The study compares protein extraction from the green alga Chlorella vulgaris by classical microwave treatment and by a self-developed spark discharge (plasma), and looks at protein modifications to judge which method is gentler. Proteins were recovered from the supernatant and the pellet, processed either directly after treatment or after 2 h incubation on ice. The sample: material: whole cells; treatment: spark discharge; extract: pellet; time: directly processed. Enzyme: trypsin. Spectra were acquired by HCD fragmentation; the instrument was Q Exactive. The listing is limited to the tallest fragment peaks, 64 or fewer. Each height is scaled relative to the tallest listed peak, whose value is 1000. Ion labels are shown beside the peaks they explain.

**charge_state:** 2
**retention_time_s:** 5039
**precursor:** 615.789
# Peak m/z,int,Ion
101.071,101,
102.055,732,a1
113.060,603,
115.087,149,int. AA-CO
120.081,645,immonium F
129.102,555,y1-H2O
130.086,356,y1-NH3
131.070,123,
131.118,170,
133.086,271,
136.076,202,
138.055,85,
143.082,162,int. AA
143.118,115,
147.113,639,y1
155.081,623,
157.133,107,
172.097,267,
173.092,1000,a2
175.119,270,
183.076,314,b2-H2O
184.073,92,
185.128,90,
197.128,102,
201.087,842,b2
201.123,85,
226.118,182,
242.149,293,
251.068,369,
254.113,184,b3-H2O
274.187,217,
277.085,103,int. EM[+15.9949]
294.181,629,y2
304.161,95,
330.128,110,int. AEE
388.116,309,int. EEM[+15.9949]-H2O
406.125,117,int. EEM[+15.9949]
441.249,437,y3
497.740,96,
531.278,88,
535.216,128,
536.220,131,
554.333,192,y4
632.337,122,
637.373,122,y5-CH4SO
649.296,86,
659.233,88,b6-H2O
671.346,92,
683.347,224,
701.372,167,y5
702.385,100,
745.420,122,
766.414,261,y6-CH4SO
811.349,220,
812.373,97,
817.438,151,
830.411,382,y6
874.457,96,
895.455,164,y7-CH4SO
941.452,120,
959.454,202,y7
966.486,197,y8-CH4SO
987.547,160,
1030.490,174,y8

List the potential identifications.
EAAEEM[+15.9949]LFFK
Confidence: near certain